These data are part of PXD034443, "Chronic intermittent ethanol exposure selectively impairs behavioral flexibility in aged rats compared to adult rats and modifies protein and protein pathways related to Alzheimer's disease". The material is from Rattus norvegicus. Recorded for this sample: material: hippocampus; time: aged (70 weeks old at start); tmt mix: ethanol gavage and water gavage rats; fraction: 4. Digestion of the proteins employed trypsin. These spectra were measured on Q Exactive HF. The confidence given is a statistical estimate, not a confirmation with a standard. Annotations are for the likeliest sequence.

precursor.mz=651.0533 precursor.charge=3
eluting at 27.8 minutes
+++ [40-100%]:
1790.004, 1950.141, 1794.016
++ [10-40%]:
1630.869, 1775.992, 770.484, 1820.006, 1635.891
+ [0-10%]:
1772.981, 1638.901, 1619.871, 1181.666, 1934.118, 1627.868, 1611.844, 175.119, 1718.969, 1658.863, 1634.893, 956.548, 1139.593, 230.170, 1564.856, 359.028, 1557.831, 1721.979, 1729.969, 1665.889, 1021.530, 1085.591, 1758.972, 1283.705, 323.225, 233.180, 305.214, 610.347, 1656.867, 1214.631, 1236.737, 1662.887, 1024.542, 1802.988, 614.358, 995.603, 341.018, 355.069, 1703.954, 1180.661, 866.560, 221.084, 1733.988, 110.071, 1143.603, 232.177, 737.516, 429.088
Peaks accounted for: 175.119 -> y1, 305.214 -> cleaved tag, 737.516 -> b1, 770.484 -> y3, 866.560 -> b2, 956.548 -> y5, 995.603 -> b3, 1085.591 -> y6, 1181.666 -> b5, 1214.631 -> y7
Candidate sequences: {"[TMTpro]-K[TMTpro]EEADYK[TMTpro]R": "90%"}
Modified residues: a TMTpro tag on the N-terminus, a TMTpro tag on K1 and a TMTpro tag on K7; Molecular formula: C68[13C]21H146N16[15N]6O25; Mass error: +1.3 ppm; Explained intensity: 9%; Neutral mass: 1950.138 Da; Stretches of unproven order: A4-D5, Y6-K7